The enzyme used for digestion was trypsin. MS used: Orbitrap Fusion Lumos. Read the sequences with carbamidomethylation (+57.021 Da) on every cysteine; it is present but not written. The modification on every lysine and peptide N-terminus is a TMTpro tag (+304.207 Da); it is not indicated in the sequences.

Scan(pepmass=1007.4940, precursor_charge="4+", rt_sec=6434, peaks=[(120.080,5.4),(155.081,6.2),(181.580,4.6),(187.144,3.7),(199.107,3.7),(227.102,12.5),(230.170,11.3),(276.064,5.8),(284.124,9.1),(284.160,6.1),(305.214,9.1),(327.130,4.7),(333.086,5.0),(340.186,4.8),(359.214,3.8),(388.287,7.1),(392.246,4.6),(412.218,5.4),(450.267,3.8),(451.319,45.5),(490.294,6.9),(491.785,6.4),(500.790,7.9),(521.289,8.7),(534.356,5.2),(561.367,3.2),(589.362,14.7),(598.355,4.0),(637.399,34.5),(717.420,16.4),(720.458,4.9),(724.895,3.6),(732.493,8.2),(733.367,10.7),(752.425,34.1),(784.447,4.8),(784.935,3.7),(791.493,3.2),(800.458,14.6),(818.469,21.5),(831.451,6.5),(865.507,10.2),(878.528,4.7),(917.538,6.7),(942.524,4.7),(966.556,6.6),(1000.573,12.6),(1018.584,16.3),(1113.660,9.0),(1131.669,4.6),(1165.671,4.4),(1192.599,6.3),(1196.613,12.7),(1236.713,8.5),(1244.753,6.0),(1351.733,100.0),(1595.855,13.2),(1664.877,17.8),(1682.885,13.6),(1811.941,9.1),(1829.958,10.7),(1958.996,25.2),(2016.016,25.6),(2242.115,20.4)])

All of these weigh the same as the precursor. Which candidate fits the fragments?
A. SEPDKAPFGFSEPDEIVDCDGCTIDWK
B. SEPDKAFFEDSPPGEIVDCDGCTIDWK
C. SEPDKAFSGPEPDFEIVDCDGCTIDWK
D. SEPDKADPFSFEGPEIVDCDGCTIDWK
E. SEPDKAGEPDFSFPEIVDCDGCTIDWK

SEPDKADPFSFEGPEIVDCDGCTIDWK, option D.

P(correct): 0.99
Annotation:
120.080 → F immonium
155.081 → internal-GP
199.107 → internal-EP-CO
227.102 → internal-EP
276.064 → internal-DC
284.124 → internal-ADP
305.214 → intact tag
333.086 → internal-CDG
340.186 → internal-PEI
392.246 → b_1
451.319 → y_1
521.289 → b_2
637.399 → y_2
724.895 → b_8^2
733.367 → b_4
752.425 → y_3
831.451 → internal-PDKAD
865.507 → y_4
966.556 → y_5
1165.671 → b_5
1236.713 → b_6
1351.733 → b_7
1595.855 → b_9
1664.877 → b_10-H2O
1682.885 → b_10
1811.941 → b_11-H2O
1829.958 → b_11
1958.996 → b_12
2016.016 → b_13
2242.115 → b_15